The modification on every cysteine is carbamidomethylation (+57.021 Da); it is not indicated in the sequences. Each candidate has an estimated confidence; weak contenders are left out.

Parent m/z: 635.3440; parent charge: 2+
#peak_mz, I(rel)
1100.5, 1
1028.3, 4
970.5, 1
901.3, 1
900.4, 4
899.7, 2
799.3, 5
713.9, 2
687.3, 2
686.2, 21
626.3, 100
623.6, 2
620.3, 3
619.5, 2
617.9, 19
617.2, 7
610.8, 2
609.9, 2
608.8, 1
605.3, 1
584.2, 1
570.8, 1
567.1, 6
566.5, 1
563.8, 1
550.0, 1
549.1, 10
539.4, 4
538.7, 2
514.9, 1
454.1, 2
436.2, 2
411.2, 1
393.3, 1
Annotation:
ion	m/z
y4+	539.4
b5-NH3+	567.1
precursor-H2O++	626.3
y5+	686.2
y5+ iso1	687.3
y6+	799.3
y7+	900.4
y7+ iso1	901.3
y8+	1028.3
Potential peptides:
- QLQTLFQEEK[+6.0201] 0.99
Modifications: a heavy SILAC label on K10
Molecular formula: C50[13C]6H90N14O19
Monoisotopic mass: 1268.6708 Da
Precursor mass error: +2.1 ppm
Bond coverage: 5 of 9
Protein: UDP-glucose:glycoprotein glucosyltransferase 1 (Uggt1, Q6P5E4)
Residues: 1522-1531
Species: Mus musculus

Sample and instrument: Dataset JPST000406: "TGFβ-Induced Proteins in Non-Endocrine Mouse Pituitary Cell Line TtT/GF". The analysed material came from Mus musculus. Peptides were produced with trypsin as the protease. Data were collected on LTQ Orbitrap. Expect fragment mass errors of up to 0.5 m/z.